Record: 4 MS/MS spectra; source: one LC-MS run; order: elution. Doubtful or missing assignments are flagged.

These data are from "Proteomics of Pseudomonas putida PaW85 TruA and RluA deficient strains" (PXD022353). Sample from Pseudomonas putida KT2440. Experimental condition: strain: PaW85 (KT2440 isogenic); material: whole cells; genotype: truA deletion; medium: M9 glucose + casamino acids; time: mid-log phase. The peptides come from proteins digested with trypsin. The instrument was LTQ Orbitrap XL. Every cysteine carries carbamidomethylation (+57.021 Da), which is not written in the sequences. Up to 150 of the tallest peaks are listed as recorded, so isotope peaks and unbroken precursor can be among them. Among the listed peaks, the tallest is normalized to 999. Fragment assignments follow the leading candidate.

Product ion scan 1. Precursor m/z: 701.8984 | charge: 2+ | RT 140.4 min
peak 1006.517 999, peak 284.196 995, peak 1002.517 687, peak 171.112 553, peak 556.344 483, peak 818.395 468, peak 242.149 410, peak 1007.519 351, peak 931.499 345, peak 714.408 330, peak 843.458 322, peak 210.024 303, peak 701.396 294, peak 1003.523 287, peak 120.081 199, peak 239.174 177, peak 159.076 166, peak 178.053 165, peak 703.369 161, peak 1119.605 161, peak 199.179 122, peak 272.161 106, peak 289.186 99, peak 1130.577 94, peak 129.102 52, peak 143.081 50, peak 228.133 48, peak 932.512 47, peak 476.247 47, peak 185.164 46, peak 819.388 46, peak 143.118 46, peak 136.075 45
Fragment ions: 129.102: y1-18; 136.075: Imm-Y; 143.081: internal AA; 143.118: a2; 171.112: b2; 242.149: internal GLA; 272.161: y3-17; 284.196: b3; 289.186: y3; 556.344: y6; 714.408: y8; 843.458: y9; 1006.517: y10; 1007.519: y10+i; 1119.605: y11
Suggested sequence: VALIYEGTPGLAAK [very strong]
Molecular formula: C65H107N15O19
Calculated monoisotopic mass: 1401.7868 Da
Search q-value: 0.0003
Species: Pseudomonas putida
Likely co-fragmented peptide: SALQALDQVEATR [z=2] - 159.076: b2; 476.247: y4; 703.369: y6; 818.395: y7; 1002.517: y9; 1130.577: y10

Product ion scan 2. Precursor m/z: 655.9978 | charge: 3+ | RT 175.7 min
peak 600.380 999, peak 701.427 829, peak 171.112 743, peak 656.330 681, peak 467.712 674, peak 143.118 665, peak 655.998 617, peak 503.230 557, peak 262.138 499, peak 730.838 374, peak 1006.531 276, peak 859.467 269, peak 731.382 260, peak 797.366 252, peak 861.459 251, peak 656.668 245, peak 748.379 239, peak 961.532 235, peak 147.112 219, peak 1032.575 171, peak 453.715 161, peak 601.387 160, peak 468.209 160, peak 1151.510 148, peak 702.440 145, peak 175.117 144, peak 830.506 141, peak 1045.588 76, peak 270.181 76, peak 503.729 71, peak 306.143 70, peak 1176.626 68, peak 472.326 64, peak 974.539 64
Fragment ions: 147.112: y1; 262.138: y2; 467.712: b9(2+); 503.230: b10(2+); 503.729: b10(2+)+i; 655.998: precursor(3+); 656.330: precursor(3+)+i; 656.668: precursor(3+)+2i; 730.838: b14-18(2+); 797.366: b8; 830.506: y7; 961.532: y8; 1032.575: y9
Suggested sequence: ATDHIAGMHAMIQTLIDK [strong]
Molecular formula: C84H140N24O26S2
Calculated monoisotopic mass: 1964.9812 Da
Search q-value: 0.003
Species: Pseudomonas putida

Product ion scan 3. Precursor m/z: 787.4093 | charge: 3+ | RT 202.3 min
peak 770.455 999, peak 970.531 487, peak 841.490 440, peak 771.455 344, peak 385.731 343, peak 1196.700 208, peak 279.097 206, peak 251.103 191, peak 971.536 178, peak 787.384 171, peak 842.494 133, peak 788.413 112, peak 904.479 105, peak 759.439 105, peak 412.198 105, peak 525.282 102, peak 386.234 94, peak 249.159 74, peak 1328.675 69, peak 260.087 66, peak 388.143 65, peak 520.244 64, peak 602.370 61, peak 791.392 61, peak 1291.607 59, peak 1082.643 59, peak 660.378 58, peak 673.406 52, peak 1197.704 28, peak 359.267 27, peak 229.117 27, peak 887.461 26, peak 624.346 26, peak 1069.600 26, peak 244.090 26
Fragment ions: 229.117: internal VE; 244.090: internal NE; 249.159: a2; 260.087: internal SGD; 359.267: y3; 385.731: y7(2+); 386.234: y7(2+)+i; 388.143: internal QSGD; 412.198: internal PAGW; 520.244: b4; 525.282: internal PAGWI; 602.370: y5; 624.346: internal PAGWIV; 673.406: y6; 770.455: y7; 771.455: y7+i; 791.392: b7; 841.490: y8; 842.494: y8+i; 887.461: b8-17; 904.479: b8; 970.531: y9; 971.536: y9+i; 1069.600: y10; 1291.607: b12; 1328.675: y13
Suggested sequence: LYNELTGIQSGDVEAPAGWIVK [very strong]
Molecular formula: C107H166N26O34
Calculated monoisotopic mass: 2359.2060 Da
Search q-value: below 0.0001
Species: Pseudomonas putida

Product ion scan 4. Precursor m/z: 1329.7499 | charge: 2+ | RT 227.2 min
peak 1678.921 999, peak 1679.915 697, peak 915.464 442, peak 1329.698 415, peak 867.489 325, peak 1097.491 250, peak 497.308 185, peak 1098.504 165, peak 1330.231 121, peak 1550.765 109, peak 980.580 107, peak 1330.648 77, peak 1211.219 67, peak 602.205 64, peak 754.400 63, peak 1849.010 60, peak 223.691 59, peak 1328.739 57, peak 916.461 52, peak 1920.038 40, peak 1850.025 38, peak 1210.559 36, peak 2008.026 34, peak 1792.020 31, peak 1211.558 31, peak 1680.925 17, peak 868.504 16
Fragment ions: 497.308: b5; 867.489: b9; 915.464: y9; 916.461: y9+i; 980.580: b10; 1678.921: y17; 1679.915: y17+i; 1680.925: y17+2i; 1792.020: y18; 1849.010: y19; 1850.025: y19+i; 1920.038: y20
Suggested sequence: IAQLAIEAGIPAGVLNVLPGYGHTVGK [weak]